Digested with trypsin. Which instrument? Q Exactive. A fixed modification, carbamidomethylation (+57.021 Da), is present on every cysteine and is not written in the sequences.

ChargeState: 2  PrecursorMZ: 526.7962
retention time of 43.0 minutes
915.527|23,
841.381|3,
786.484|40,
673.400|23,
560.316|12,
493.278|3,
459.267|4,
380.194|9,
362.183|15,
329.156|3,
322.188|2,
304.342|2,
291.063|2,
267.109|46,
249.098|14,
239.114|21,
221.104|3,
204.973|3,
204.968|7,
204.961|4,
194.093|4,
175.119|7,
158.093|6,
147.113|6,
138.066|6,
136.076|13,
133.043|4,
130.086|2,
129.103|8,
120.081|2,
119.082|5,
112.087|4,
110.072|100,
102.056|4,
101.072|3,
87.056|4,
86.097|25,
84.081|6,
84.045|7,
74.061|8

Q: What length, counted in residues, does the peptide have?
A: The peptide has 9 residues.

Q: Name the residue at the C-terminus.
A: Residue: arginine (R).

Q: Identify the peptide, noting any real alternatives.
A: HEIITLNGR - very strong

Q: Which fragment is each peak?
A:
- 175.119: y1
- 459.267: y4
- 560.316: y5
- 673.400: y6
- 786.484: y7
- 915.527: y8
- 267.109: b2
- 380.194: b3
- 493.278: b4
- 158.093: y1-NH3
- 329.156: y3-NH3
- 249.098: b2-H2O
- 362.183: b3-H2O
- 239.114: a2
- 74.061: immonium T
- 84.045: immonium E-H2O
- 86.097: immonium L/I
- 87.056: immonium N
- 102.056: immonium E
- 110.072: immonium H
- 112.087: immonium R-NH3

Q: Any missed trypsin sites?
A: No, none.

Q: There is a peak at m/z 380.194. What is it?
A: Peak m/z 380.194 -> b3: the first 3 residues (HEI), charge 1+.

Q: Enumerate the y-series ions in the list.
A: y1, y4, y5, y6, y7 and y8.